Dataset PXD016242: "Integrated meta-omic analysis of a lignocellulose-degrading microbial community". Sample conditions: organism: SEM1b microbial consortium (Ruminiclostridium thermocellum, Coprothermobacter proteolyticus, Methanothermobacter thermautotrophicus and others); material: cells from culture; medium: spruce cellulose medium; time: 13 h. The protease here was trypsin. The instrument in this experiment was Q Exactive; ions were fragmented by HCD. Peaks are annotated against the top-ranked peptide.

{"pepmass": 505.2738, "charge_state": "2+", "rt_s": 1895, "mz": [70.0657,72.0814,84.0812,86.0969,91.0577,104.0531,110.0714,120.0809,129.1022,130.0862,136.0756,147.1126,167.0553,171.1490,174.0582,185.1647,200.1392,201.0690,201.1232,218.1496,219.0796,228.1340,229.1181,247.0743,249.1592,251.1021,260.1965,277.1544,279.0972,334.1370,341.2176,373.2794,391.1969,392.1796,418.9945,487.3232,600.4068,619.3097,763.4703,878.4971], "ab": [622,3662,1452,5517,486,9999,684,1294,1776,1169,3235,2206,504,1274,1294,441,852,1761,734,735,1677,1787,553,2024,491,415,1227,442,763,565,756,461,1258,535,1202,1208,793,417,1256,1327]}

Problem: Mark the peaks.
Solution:
* 104.05 = imm(M)
* 86.10 = imm(L/I)
* 136.08 = imm(Y)
* 147.11 = y1
* 247.07 = b2
* 228.13 = int IN
* 129.10 = y1-H2O
* 219.08 = a2
* 84.08 = imm(K-NH3)
* 878.50 = y7
* 391.20 = int YIN
* 763.47 = y6
* 260.20 = y2
* 487.32 = y4
* 130.09 = y1-NH3
* 200.14 = int IN-CO
* 600.41 = y5
* 279.10 = int DY
* 341.22 = int INI
* 392.18 = int DYI
* 249.16 = int YI-CO
* 373.28 = y3
* 277.15 = int YI
* 251.10 = int DY-CO

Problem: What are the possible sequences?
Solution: MDYINILK, probability 0.99

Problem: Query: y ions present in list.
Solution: y1, y2, y3, y4, y5, y6 and y7.

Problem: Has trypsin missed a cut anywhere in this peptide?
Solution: No missed cleavages.

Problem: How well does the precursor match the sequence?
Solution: Calculated m/z 505.2730 implies an error of +1.6 ppm.